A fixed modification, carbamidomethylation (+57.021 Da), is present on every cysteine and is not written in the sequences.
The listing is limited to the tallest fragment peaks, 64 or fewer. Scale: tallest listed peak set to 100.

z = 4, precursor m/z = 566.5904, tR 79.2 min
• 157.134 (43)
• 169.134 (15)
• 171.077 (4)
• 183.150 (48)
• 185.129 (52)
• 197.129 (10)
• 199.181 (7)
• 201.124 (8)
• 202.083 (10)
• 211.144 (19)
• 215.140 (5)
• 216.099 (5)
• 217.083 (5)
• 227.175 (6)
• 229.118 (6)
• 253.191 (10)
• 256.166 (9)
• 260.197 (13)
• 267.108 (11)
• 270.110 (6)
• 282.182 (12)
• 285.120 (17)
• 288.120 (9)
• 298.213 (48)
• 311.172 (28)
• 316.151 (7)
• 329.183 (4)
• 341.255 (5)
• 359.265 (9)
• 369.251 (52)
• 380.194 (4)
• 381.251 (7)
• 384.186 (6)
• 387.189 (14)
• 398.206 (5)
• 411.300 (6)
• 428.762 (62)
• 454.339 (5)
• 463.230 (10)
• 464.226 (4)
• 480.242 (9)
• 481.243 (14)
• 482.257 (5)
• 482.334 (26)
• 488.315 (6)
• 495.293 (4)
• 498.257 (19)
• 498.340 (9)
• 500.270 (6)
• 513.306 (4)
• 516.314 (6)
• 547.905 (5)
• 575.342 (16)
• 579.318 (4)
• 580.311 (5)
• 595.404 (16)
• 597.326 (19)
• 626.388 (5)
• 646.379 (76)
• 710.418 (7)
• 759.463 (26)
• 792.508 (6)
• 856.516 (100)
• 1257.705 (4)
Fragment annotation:
260.197,y2
359.265,y3
575.342,y5
646.379,y6
759.463,y7
856.516,y8
428.762,y8(2+)
1257.705,y12
185.129,b2
298.213,b3
369.251,b4
482.334,b5
341.255,y3-18
157.134,a2
454.339,a5
169.134,internal PV-28
183.150,internal PI-28
197.129,internal PV
199.181,internal LI-28
201.124,internal TV
202.083,internal NS
211.144,internal PI
215.140,internal IT
216.099,internal TN
217.083,internal SE
227.175,internal LI
229.118,internal EV
270.110,internal ASE-18
282.182,internal PIA
288.120,internal ASE
311.172,internal NPV
316.151,internal SEV
329.183,internal ITN
381.251,internal VPIA
387.189,internal ASEV
398.206,internal PVNS
411.300,internal LIAI
498.257,internal PIASE
597.326,internal PIASEV
Possible sequences:
#1 ALIAIITNPVNSTVPIASEVLK, secure, 99%
Mods: none
Formula: C103H179N25O31
Precursor mass error: +5.6 ppm
Intensity explained: 81%
Cleavages seen: 11 of 21
Order not shown by the fragments: A1-L2, I6-V10, N11-V14, S18-E19, L21-K22

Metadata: Digested with trypsin. Fragmented using HCD.